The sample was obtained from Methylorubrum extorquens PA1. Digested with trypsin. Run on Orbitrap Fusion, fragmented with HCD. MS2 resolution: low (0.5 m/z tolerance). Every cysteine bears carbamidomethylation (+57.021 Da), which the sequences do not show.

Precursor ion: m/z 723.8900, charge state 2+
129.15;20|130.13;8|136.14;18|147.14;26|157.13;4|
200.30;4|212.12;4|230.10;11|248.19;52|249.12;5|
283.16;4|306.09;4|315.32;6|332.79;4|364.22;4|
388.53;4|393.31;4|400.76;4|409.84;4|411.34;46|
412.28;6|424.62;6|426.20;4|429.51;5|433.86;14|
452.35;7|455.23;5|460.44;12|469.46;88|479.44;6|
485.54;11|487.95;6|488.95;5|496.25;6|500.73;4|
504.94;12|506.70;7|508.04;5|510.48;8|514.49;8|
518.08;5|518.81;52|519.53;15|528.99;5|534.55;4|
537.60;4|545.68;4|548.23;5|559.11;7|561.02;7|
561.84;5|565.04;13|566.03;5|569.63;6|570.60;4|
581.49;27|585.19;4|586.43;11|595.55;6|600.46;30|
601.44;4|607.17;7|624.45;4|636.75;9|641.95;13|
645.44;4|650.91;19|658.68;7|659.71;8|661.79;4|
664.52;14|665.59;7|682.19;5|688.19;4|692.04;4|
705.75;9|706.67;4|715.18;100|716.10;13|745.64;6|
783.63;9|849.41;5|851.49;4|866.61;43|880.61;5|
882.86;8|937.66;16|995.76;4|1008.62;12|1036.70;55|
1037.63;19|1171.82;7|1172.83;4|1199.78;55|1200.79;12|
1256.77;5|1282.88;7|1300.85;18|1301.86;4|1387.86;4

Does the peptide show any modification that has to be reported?
No modifications to list.

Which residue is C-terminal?
Lysine (K)

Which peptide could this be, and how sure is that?
1) RTGHLVSDAVYTK (99%)

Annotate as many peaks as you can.
147.14 is y1, 248.19 is y2, 411.34 is y3, 510.48 is y4, 581.49 is y5, 783.63 is y7, 995.76 is y9, 315.32 is b3, 452.35 is b4, 664.52 is b6, 866.61 is b8, 433.86 is b8^2, 937.66 is b9, 469.46 is b9^2, 1036.70 is b10, 518.81 is b10^2, 1199.78 is b11, 600.46 is b11^2, 1300.85 is b12, 650.91 is b12^2, 393.31 is y3-H2O, 586.43 is y11-H2O^2, 1282.88 is b12-H2O, 129.15 is a1 or y1-H2O, 715.18 is precursor-H2O^2, 136.14 is immonium Y, 412.28 is y3 iso1, 665.59 is b6 iso1, 1037.63 is b10 iso1, 1200.79 is b11 iso1, 1301.86 is b12 iso1

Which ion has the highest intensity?
The peak at m/z 715.18 is assigned to precursor-H2O^2, which represents the whole peptide after loss of water.

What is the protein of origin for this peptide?
Tol-Pal system protein TolB (tolB, A0AAX3WHL1), residues 152 to 164.

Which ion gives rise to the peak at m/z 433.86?
The m/z 433.86 peak is b8^2, meaning the first 8 residues (RTGHLVSD), charge 2+.

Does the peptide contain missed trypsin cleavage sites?
n = 1; after R1.